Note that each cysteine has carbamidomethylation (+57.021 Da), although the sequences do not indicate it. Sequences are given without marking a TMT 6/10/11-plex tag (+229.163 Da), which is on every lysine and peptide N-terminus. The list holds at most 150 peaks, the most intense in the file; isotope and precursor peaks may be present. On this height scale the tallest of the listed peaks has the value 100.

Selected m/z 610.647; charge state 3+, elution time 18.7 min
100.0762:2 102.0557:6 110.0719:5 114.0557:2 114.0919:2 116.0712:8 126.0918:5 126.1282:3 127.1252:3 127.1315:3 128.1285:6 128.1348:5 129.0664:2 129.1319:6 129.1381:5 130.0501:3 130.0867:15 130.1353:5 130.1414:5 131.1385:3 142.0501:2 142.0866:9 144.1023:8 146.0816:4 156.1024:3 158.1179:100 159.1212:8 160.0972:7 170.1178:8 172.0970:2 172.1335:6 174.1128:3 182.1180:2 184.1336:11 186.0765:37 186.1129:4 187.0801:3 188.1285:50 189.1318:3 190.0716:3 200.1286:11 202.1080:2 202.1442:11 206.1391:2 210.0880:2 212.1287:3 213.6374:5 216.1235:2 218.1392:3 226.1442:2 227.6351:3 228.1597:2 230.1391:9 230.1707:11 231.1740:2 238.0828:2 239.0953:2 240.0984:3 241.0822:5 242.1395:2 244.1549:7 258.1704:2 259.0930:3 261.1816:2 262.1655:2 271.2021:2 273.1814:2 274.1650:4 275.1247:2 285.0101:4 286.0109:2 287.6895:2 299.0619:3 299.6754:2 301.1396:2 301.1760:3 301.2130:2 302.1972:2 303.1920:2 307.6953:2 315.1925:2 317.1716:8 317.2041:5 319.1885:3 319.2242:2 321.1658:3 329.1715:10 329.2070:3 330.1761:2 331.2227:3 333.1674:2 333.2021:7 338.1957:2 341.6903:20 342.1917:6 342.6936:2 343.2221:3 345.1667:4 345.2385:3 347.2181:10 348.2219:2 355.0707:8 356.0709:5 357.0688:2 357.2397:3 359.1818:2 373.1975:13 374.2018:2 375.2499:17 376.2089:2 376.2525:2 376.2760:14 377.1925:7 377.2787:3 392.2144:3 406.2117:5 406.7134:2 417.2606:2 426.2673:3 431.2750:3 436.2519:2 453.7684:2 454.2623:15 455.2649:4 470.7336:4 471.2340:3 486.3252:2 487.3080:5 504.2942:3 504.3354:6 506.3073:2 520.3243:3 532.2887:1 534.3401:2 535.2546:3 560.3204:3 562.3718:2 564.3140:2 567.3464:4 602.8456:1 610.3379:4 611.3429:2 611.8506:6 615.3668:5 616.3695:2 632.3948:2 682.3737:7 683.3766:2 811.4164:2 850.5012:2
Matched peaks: 376.2760 (y1 +K); 504.3354 (y2 +Q); 632.3948 (y3 +Q); 317.2041 (b1 +S); 454.2623 (b2 +H); 227.6351 (b2 2+); 567.3464 (b3 +L); 682.3737 (b4 +D); 341.6903 (b4 2+); 811.4164 (b5 +E); 406.2117 (b5 2+); 470.7336 (b6 2+ +E); 535.2546 (b7 2+ +E); 486.3252 (y2-H2O); 487.3080 (y2-NH3); 244.1549 (y2-NH3 2+); 615.3668 (y3-NH3); 436.2519 (b2-H2O); 426.2673 (a2); 102.0557 (imm. E); 110.0719 (imm. H); 230.1707 (tag ion); 126.1282 (reporter ion); 127.1252 (reporter ion); 127.1315 (reporter ion); 128.1285 (reporter ion); 128.1348 (reporter ion); 129.1319 (reporter ion); 129.1381 (reporter ion); 130.1353 (reporter ion); 130.1414 (reporter ion); 131.1385 (reporter ion); 231.1740 (tag ion M+1); 342.1917 (b4 2+ M+1); 342.6936 (b4 2+ M+2); 377.2787 (y1 M+1); 406.7134 (b5 2+ M+1); 455.2649 (b2 M+1); 471.2340 (b6 2+ M+1); 616.3695 (y3-NH3 M+1); 683.3766 (b4 M+1)
Sequence: SHLDEEEEQQK
Probability: 0.99
Mods: only the fixed ones
Elemental formula: C71[13C]8H126N18[15N]2O29
Calculated mass: 1828.9209 Da
Explained intensity: 26%
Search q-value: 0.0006
From protein: Phosducin-like protein (Pdcl, Q9DBX2)
Protein's organism: Mus musculus
Order not shown by the fragments: none

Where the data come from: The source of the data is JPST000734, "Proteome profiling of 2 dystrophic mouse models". The sample under study is from Mus musculus. Proteins were digested with trypsin. The peptide ions were fragmented by HCD; the mass spectrometer was Q Exactive.